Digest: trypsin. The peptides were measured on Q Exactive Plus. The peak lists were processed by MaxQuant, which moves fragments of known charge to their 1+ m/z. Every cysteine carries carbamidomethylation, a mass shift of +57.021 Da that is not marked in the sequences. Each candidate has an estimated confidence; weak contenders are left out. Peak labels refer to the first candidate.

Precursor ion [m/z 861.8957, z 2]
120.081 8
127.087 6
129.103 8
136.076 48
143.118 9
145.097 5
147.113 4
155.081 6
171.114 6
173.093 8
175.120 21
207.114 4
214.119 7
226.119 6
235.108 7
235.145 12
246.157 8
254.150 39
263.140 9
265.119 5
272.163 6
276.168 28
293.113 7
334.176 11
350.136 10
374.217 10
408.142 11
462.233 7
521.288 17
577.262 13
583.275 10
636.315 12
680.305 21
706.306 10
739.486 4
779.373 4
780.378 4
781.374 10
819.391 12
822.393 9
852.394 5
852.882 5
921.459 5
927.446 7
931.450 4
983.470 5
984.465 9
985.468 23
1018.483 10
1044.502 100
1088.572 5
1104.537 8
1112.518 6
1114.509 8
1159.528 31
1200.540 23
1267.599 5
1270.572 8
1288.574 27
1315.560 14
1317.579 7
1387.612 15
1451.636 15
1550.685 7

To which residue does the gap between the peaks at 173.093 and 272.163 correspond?
The step is 99.070; valine (V) has residue mass 99.068 and matches it.

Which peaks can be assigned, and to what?
129.103 -> y1-H2O | 136.076 -> immonium Y | 145.097 -> a2 | 147.113 -> y1 | 155.081 -> b2-H2O | 173.093 -> b2 | 226.119 -> int. PQ | 235.145 -> int. VY-CO | 254.150 -> b3-H2O | 263.140 -> int. VY | 265.119 -> int. YE-CO | 272.163 -> b3 | 293.113 -> int. YE | 408.142 -> int. YED | 462.233 -> y3 | 577.262 -> y4 | 583.275 -> int. PQLED | 706.306 -> y5 | 819.391 -> y6 | 1044.502 -> y8 | 1159.528 -> y9 | 1270.572 -> y10-H2O | 1288.574 -> y10 | 1451.636 -> y11

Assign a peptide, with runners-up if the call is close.
ATVYEDPQLEDWEK
Conf.: 0.99